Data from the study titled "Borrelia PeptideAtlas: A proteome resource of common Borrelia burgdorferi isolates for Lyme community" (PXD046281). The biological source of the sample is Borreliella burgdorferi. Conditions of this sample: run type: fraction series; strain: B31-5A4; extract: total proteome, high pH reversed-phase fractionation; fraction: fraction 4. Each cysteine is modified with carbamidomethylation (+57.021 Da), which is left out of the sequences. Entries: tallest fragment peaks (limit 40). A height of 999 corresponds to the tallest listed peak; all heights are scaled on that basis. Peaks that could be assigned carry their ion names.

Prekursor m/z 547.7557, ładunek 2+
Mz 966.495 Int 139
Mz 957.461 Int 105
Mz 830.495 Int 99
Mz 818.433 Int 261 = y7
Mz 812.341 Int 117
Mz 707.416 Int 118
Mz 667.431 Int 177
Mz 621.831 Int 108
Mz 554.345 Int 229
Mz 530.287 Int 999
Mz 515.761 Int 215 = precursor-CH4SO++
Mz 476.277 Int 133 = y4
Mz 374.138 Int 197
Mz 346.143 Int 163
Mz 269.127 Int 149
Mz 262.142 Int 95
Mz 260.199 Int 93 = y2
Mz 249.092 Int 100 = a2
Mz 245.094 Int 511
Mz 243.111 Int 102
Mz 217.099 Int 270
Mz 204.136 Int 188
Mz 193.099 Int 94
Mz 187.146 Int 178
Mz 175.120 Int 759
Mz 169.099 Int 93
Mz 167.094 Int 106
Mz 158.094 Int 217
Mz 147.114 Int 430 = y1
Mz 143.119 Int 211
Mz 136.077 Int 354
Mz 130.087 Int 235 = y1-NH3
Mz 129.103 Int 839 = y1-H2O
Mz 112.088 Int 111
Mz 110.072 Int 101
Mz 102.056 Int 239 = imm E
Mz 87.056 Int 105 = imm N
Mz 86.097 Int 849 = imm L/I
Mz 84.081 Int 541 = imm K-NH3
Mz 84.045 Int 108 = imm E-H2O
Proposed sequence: M[Oxidation]EN[Deamidated]NIDTLK
Est. probability: 0.55
Other candidates: M[Oxidation]ENN[Deamidated]IDTLK, probability 0.45
Neutral mass: 1093.497 Da